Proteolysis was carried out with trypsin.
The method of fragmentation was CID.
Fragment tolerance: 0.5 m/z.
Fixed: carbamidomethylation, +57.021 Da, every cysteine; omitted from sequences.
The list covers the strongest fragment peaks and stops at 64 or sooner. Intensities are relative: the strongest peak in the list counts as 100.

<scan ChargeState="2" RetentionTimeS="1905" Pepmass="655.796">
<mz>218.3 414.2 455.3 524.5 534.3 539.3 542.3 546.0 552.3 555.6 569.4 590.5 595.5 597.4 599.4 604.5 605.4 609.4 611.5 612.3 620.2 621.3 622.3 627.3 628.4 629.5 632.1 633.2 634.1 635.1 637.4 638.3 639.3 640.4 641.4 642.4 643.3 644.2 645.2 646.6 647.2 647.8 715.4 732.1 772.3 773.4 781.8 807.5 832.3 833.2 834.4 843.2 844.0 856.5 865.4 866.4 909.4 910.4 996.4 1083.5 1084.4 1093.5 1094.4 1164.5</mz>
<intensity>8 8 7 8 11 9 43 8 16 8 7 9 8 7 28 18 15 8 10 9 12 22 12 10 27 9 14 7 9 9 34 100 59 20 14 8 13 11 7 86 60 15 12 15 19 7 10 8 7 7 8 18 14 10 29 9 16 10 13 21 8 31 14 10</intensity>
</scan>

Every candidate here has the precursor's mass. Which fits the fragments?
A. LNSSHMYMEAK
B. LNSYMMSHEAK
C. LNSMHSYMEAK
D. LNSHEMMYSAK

A, namely LNSSHMYMEAK.

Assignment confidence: secure
Assignments: 218.3: y2, 641.4: y5, 772.3: y6, 909.4: y7, 455.3: y7++, 996.4: y8, 1083.5: y9, 542.3: y9++, 599.4: y10++, 539.3: b5, 1093.5: b9, 1164.5: b10, 646.6: p-H2O++, 773.4: y6 iso1, 910.4: y7 iso1, 1084.4: y9 iso1, 1094.4: b9 iso1